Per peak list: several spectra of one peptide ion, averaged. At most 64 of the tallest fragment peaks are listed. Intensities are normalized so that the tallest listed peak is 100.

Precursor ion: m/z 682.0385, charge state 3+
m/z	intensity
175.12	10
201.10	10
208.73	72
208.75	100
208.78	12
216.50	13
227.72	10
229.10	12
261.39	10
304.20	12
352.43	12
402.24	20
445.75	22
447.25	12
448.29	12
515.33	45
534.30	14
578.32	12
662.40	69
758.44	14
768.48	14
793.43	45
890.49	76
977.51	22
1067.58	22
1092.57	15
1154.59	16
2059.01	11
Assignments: 175.12 = y1, 402.24 = y3, 515.33 = y4, 662.40 = y5, 793.43 = y6, 890.49 = y7, 445.75 = y7^2+, 977.51 = y8, 1092.57 = y9, 768.48 = b6, 1067.58 = b9, 534.30 = b9^2+, 1154.59 = b10, 201.10 = internal-PM-CO, 229.10 = internal-PM
Candidate: KIIRQEPSDSPMFIINR (99%)
PTMs: none | Chemical formula: C90H150N26O26S | Monoisotopic mass: 2043.0935 Da | Matched intensity: 58% | Bonds covered: 9 of 16 | Order not fixed by the main ion series: K1-E6, P7-S8, I15-N16

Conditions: Sample from Homo sapiens. Precursor fragmentation: HCD.